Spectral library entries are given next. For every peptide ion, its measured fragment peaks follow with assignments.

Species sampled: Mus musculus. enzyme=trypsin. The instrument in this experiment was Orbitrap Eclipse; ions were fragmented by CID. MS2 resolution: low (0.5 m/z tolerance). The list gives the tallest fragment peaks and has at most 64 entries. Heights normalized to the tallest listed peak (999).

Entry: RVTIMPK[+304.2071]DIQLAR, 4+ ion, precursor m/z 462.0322
229.20 15
235.16 19
244.23 49
246.15 32 y2+
300.82 65
301.51 63
319.18 21
323.30 111
347.14 14
357.23 14
358.25 45 y6++
359.20 128 y3+
360.16 20 y3+ M+1
365.93 38
377.65 143
379.33 13
389.09 33
405.26 14
409.97 38
415.95 668 b8+++ or y8+++
421.27 13
434.24 13
439.52 13
444.33 180
445.50 13
447.55 29
450.19 45
451.29 66
453.54 681 b9+++ or y9-H2O+++
454.26 87
455.04 12
456.42 14
467.58 35
470.26 149 b4+
471.18 33 b4+ M+1
475.14 13
482.64 19
487.32 577 y4+
488.37 101 y4+ M+1
490.41 30
496.42 134 b10+++
508.26 18
520.01 44
530.47 16
532.32 20
534.11 72
565.99 132 b7++
574.72 18
579.63 14
600.24 47
601.39 190 b5+
602.44 44 b5+ M+1
612.96 13
614.18 89
615.47 32
623.31 999 b8++ or y8++
637.35 15
645.41 70
679.68 74
680.32 40
698.40 17
715.44 69 y6+
743.89 32 b10++
748.29 41
Certainty: almost certain

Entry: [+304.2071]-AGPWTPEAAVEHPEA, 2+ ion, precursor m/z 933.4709
298.24 109 y3-H2O+
316.20 96 y3+
433.61 73 b2+
453.38 112 y4+
478.87 111
484.24 82
505.79 165
550.24 75
557.64 287
642.88 144
718.29 145
761.74 179
768.28 126
773.72 74
775.81 697 b12++
799.29 93
817.23 561 b5+
821.96 155
823.27 107 y8+
824.64 295 b13++
847.53 81
871.75 157
872.42 179
876.33 101
881.17 176
884.30 73
886.28 81
889.24 179 b14++
901.60 249
915.60 188
917.44 82
940.52 86
981.53 88
992.17 72
994.52 98
1032.59 117
1036.73 113
1049.54 261 y10+
1061.36 144
1075.33 101
1114.44 181
1118.70 82
1133.03 93
1175.28 99
1185.77 100 b9+
1239.49 80
1276.56 72
1282.79 79
1283.43 75
1284.78 283 b10+
1285.74 89 b10+ M+1
1307.43 73
1318.68 104 y12-H2O+
1322.13 156
1332.68 73
1378.36 81
1413.96 999 b11+
1433.89 259 y13+
1490.57 145 y14+
1551.17 157
1561.72 206
1706.75 142
1709.10 343
1711.01 186
Certainty: almost certain